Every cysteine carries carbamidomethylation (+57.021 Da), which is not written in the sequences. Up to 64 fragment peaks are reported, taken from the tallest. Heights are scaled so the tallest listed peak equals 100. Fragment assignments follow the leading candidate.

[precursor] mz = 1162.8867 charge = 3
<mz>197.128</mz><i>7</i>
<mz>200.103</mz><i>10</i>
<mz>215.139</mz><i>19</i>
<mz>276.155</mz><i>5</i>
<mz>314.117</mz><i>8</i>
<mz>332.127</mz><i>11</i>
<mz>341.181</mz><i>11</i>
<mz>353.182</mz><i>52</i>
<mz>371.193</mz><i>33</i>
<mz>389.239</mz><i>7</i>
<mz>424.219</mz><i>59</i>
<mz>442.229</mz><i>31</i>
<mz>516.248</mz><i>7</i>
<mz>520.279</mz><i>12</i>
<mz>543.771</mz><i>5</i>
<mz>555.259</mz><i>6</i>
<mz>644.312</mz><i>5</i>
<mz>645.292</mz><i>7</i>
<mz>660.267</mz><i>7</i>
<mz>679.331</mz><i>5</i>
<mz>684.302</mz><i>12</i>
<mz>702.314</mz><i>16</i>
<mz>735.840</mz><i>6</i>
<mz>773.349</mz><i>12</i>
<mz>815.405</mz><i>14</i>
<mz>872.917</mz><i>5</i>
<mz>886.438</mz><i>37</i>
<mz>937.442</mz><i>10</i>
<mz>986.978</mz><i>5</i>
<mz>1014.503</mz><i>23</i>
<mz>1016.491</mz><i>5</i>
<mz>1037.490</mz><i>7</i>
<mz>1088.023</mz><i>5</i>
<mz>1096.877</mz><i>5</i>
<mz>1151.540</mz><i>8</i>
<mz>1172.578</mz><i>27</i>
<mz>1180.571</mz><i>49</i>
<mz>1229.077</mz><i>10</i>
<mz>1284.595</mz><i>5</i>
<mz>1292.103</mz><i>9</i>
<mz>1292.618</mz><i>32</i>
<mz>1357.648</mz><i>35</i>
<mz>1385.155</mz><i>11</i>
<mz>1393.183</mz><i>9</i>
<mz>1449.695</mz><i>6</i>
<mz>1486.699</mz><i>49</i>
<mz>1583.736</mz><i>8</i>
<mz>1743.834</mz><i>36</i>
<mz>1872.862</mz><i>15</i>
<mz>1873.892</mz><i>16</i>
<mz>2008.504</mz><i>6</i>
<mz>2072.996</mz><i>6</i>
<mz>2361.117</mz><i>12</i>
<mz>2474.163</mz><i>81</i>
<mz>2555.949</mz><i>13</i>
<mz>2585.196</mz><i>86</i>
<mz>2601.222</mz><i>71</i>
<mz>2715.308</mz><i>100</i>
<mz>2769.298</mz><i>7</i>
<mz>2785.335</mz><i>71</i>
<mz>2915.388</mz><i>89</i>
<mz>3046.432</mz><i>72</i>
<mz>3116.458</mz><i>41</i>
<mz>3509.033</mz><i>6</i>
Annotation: [(276.155, "y(2)"), (389.239, "y(3)"), (520.279, "y(4)"), (815.405, "y(7)"), (1172.578, "y(12)"), (1357.648, "y(14)"), (679.331, "y(14)++"), (1486.699, "y(15)"), (1872.862, "y(19)"), (2072.996, "y(21)"), (1151.540, "y(23)++"), (2785.335, "y(28)"), (1393.183, "y(28)++"), (3116.458, "y(31)"), (371.193, "b(3)"), (442.229, "b(4)"), (702.314, "b(6)"), (773.349, "b(7)"), (886.438, "b(8)"), (1014.503, "b(9)"), (1743.834, "b(16)"), (2601.222, "b(26)"), (1292.103, "y(26)-H2O++"), (1292.618, "y(26)-NH3++"), (353.182, "b(3)-H2O"), (424.219, "b(4)-H2O"), (555.259, "b(5)-H2O"), (684.302, "b(6)-H2O"), (215.139, "a(2)"), (200.103, "internal-QA"), (314.117, "internal-AME-H2O"), (332.127, "internal-AME")]
Candidates:
1. ELQAMEALQNGQTTVEGSIEGQSAGAASHAMIEK (99%)
Modified residues: none | Share of listed intensity explained: 54% | Source protein: RING finger protein unkempt homolog (Unk, Q8BL48) | Position in protein: 165-198 | Organism: Mus musculus | Measured neutral mass: 3485.638 Da | Order taken from the database: E1-Q3, M5-E6, N10-G11, Q12-T13, T14-V15, G17-I19, G21-Q22, S23-A26, S28-A30, E33-K34

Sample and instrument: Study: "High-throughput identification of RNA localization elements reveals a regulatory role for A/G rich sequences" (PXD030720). The sample was taken from Mus musculus. The sample: material: RNA pull-down eluate from differentiated neuronal cell lysate; extract: desthiobiotinylated RNA affinity purification. The proteins were cleaved with trypsin. Instrument | Q Exactive HF. The peak lists were processed by MaxQuant, which moves fragments of known charge to their 1+ m/z.